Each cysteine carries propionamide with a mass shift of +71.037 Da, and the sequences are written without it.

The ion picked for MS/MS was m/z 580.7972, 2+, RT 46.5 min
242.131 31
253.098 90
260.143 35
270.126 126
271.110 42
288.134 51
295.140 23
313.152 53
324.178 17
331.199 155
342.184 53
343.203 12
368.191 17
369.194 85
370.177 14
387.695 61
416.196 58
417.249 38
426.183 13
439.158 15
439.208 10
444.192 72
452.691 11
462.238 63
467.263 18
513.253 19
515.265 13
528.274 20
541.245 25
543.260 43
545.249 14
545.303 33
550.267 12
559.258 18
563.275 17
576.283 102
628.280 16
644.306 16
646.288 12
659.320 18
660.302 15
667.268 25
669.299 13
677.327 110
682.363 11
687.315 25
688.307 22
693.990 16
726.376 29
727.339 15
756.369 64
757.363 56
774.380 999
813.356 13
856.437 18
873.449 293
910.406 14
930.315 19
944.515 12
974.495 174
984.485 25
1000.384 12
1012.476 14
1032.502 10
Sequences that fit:
1. WTVPTNMPSK (0.99)
Modifications: none | Formula: C52H81N13O15S | Precursor error: +8.8 ppm | Intensity explained: 72% | Backbone bonds with an ion: 7 of 9 | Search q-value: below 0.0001 | Source protein: Oligodendrocyte-myelin glycoprotein (OMG, P23515) | Location: 159-168 | Protein's organism: Homo sapiens | Stretches of unproven order: P8-K10
Annotated peaks: 270.126 b2-H2O; 288.134 b2; 295.140 int PTN-H2O; 313.152 int PTN; 331.199 y3; 369.194 b3-H2O; 387.695 y7^2; 444.192 int PTNM; 462.238 y4; 541.245 int PTNMP; 559.258 y5-NH3; 576.283 y5; 628.280 int PTNMPS; 659.320 y6-H2O; 660.302 y6-NH3; 677.327 y6; 756.369 y7-H2O; 774.380 y7; 813.356 b7-NH3; 873.449 y8; 910.406 b8-NH3; 974.495 y9

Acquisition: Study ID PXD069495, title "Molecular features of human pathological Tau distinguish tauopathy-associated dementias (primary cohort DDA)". Material from Homo sapiens was analysed. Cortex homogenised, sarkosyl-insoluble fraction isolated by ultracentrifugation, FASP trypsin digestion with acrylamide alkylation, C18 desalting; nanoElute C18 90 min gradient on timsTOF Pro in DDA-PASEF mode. The sample: material: cerebral cortex; clinical group: chronic traumatic encephalopathy; extract: sarkosyl-insoluble fraction. Enzymatic digestion was performed using trypsin. The instrument in this experiment was timsTOF Pro.